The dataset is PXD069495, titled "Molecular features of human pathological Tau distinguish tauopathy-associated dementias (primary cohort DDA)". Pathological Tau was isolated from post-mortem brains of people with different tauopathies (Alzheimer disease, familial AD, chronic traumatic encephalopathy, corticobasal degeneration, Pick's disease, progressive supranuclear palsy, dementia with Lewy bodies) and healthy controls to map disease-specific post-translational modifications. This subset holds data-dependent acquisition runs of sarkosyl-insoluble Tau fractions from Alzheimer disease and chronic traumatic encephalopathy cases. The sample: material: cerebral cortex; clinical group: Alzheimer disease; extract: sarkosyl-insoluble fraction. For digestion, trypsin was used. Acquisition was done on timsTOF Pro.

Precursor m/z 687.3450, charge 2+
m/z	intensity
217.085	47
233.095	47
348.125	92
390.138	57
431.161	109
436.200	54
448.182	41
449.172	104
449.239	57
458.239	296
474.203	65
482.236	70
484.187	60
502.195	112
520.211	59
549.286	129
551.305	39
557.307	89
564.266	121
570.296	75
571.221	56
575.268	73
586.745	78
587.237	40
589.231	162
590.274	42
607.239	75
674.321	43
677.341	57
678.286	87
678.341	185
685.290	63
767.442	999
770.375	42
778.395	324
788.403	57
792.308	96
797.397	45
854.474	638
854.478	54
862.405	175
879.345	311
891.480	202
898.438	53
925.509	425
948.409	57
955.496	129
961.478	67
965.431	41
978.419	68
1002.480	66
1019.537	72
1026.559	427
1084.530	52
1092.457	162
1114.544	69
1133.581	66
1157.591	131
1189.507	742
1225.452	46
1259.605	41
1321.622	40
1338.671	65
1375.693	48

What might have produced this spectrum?
SEMTASPLVGPER (prob. 0.99)

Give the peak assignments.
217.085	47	b2
233.095	47	MT internal
348.125	92	b3
390.138	57	none
431.161	109	b4-H2O
436.200	54	none
448.182	41	none
449.172	104	b4
449.239	57	none
458.239	296	y4
474.203	65	none
482.236	70	none
484.187	60	none
502.195	112	b5-H2O
520.211	59	b5
549.286	129	none
551.305	39	none
557.307	89	y5
564.266	121	none
570.296	75	y11-H2O 2+
571.221	56	none
575.268	73	none
586.745	78	none
587.237	40	none
589.231	162	b6-H2O
590.274	42	none
607.239	75	b6
674.321	43	none
677.341	57	none
678.286	87	none
678.341	185	precursor-H2O 2+
685.290	63	none
767.442	999	y7
770.375	42	none
778.395	324	none
788.403	57	none
792.308	96	none
797.397	45	none
854.474	638	y8
854.478	54	none
862.405	175	none
879.345	311	none
891.480	202	none
898.438	53	b9-H2O
925.509	425	y9
948.409	57	none
955.496	129	none
961.478	67	none
965.431	41	none
978.419	68	none
1002.480	66	none
1019.537	72	none
1026.559	427	y10
1084.530	52	none
1092.457	162	none
1114.544	69	none
1133.581	66	none
1157.591	131	y11
1189.507	742	none
1225.452	46	none
1259.605	41	none
1321.622	40	none
1338.671	65	none
1375.693	48	none

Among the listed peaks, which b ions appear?
b2, b3, b4, b5 and b6.